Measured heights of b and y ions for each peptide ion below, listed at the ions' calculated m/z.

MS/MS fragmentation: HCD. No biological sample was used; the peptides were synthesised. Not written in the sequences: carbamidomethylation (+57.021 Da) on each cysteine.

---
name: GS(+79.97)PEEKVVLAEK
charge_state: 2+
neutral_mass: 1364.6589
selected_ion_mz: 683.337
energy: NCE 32
masses: [147.113, 276.155, 347.193, 460.277, 559.345, 571.327, 610.284, 658.413, 786.508, 915.551, 1044.594]
heights: [100, 34, 39, 24, 22, 42, 19, 17, 19, 25, 19]
ann: ["y1", "y2", "y3", "y4", "y5", "y10^2", "b11^2", "y6", "y7", "y8", "y9"]

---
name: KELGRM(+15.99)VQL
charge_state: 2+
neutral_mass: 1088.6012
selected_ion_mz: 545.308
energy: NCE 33
masses: [132.102, 258.145, 260.160, 366.197, 371.229, 415.731, 479.761, 584.352, 662.365, 719.387, 731.387, 830.455, 832.471, 958.514, 961.514]
heights: [10, 16, 12, 5, 14, 21, 48, 5, 3, 45, 7, 25, 100, 7, 78]
ann: ["y1", "b2", "y2", "b6^2", "b3", "b7^2", "b8^2", "b5", "y5", "y6", "b6", "b7", "y7", "b8", "y8"]

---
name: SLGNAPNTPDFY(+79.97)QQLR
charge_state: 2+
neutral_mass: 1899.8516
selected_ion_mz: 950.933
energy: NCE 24
masses: [175.119, 201.123, 288.203, 372.188, 416.262, 443.225, 544.320, 573.753, 624.276, 654.321, 729.824, 755.368, 765.343, 787.350, 822.364, 850.875, 907.417, 934.418, 967.448, 1049.445, 1146.498, 1247.546, 1361.589, 1458.641, 1529.678]
heights: [6, 3, 3, 5, 2, 36, 4, 2, 2, 4, 100, 13, 28, 7, 3, 21, 2, 9, 2, 3, 68, 12, 6, 71, 5]
ann: ["y1", "b2", "y2", "b4", "y3", "b5", "y4", "y8^2", "y9^2", "b7", "y11^2", "b8", "y12^2", "y5", "y13^2", "y14^2", "y15^2", "y6", "b10", "y7", "y8", "y9", "y10", "y11", "y12"]

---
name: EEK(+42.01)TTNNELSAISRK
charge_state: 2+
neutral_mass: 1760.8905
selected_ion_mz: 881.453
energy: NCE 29
masses: [147.113, 259.092, 303.214, 390.246, 429.198, 503.330, 530.246, 574.367, 616.833, 661.399, 667.357, 752.410, 774.483, 816.931, 903.526, 988.422, 1017.569, 1131.612, 1232.659, 1333.707, 1503.812, 1615.792]
heights: [4, 3, 9, 64, 65, 29, 12, 35, 16, 76, 24, 73, 54, 21, 32, 4, 48, 67, 100, 95, 5, 3]
ann: ["y1", "b2", "y2", "y3", "b3", "y4", "b4", "y5", "y11^2", "y6", "y12^2", "y13^2", "y7", "y14^2", "y8", "b8", "y9", "y10", "y11", "y12", "y13", "b14"]